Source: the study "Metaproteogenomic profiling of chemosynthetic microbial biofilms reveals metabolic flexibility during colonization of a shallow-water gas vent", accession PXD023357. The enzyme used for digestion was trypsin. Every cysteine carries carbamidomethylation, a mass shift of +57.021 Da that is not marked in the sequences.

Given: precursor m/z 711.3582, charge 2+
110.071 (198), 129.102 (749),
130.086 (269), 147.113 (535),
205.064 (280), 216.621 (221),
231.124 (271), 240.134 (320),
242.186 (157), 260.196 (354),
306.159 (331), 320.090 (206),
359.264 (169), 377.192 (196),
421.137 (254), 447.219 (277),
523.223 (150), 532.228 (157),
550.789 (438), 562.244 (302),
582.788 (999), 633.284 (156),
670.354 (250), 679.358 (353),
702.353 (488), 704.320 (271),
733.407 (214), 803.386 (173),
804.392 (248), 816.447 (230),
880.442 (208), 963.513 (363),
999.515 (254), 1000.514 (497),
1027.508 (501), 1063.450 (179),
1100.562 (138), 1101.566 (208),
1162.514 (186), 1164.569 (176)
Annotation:
147.113: y1 +K
260.196: y2 +L
359.264: y3 +V
733.407: y7
880.442: y8 +M[Oxidation]
1027.508: y9 +F
1164.569: y10 +H
582.788: y10++
1063.450: b9
532.228: b9++
1162.514: b10 +V
129.102: y1-H2O
130.086: y1-NH3
242.186: y2-H2O
816.447: y8-CH4SO
963.513: y9-CH4SO
550.789: y10-CH4SO++
240.134: b2-H2O
377.192: b3-H2O
523.223: b9-H2O++
679.358: p-CH4SO++
702.353: p-H2O++
110.071: imm. H
Suggested sequence: EKHFM[Oxidation]TGSEVLK
Reliability: 99%
Modified residues: oxidation on M5 | Molecular formula: C62H100N16O20S | Monoisotopic mass: 1420.7021 Da | Explained intensity: 64% | Backbone bonds with an ion: 7 of 11